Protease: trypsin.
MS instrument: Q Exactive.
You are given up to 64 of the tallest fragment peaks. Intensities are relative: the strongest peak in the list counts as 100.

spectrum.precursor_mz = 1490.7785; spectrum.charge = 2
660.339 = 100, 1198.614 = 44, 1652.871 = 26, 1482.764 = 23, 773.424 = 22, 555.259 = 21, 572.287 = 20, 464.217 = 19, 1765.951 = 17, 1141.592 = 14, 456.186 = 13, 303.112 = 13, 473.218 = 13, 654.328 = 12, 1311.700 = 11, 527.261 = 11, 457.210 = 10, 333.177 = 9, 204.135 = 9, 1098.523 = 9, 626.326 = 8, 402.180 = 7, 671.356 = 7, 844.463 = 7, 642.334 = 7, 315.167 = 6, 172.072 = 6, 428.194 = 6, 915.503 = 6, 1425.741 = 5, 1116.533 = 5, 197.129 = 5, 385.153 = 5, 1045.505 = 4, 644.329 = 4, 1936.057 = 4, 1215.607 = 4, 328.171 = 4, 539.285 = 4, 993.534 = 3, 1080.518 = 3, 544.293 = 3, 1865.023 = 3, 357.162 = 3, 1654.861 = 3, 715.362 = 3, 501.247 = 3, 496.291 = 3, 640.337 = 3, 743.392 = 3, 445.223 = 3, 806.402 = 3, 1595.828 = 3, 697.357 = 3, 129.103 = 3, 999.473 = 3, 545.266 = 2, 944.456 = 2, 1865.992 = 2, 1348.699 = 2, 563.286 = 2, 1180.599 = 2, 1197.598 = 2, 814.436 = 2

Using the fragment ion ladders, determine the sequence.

Precursor at m/z 1490.7785 and 2+, hence neutral mass 2979.542 Da.

y series, read from the C-terminus, beginning at water plus a proton (19.018):
y2 204.135: +185.117 = perhaps G + K (order unknown)
y3 333.177: +129.042 = E
y4 464.217: +131.040 = M
y5 563.286: +99.069 = V
y6 660.339: +97.053 = P
y7 773.424: +113.085 = L/I
y8 844.463: +71.039 = A
y9 915.503: +71.040 = A
y11 1141.592: +226.089 = perhaps E + P (order unknown)
y12 1198.614: +57.022 = G
y13 1311.700: +113.086 = L/I
y14 1425.741: +114.041 = N
y15 1482.764: +57.023 = G
y17 1652.871: +170.107 = perhaps A + V, or G + L/I (order unknown)
y18 1765.951: +113.080 = L/I
y19 1865.023: +99.072 = V
y20 1936.057: +71.034 = A
From the last y ion up to MH+: 1044.49 = an unresolved gap

Series: b; read from: N-terminus; start: a proton (1.007):
b2 172.072: +171.065 = perhaps G + N (order unknown)
b3 303.112: +131.040 = M
b4 402.180: +99.068 = V
b5 473.218: +71.038 = A
b6 572.287: +99.069 = V
b7 671.356: +99.069 = V
b ion 944.456: +273.100 = perhaps S + W (order unknown)
b ion 1045.505: +101.049 = T
b ion 1116.533: +71.028 = A
b ion 1215.607: +99.074 = V

Sequence with mass gaps: {171.065}MVAVV{273.100}TAVL{170.107}GNLG{226.089}AALPVME{185.117}. Any L could be I.

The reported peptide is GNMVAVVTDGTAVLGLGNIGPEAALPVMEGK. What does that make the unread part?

The gap of 171.065 is GN, calculated 171.064.
The gap of 273.100 is TDG, calculated 273.096.
The gap of 170.107 is GL, calculated 170.106.
The gap of 226.089 is PE, calculated 226.095.
The gap of 185.117 is GK, calculated 185.116.
Peptide mass: 2979.541 Da (calculated).

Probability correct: 0.99
Annotation:
129.103,y1-H2O
172.072,b2
197.129,PV internal
204.135,y2
303.112,b3
315.167,y3-H2O
328.171,PVM internal
333.177,y3
385.153,b4-NH3
402.180,b4
445.223,a5
457.210,PVME internal
464.217,y4
473.218,b5
544.293,a6
555.259,b6-NH3
563.286,y5
572.287,b6
642.334,y6-H2O
654.328,b7-NH3
660.339,y6
671.356,b7
773.424,y7
844.463,y8
915.503,y9
944.456,b10
1045.505,b11
1098.523,b12-H2O
1116.533,b12
1141.592,y11
1180.599,y12-H2O
1197.598,b13-H2O
1198.614,y12
1215.607,b13
1311.700,y13
1425.741,y14
1482.764,y15
1652.871,y17
1765.951,y18
1865.023,y19
1936.057,y20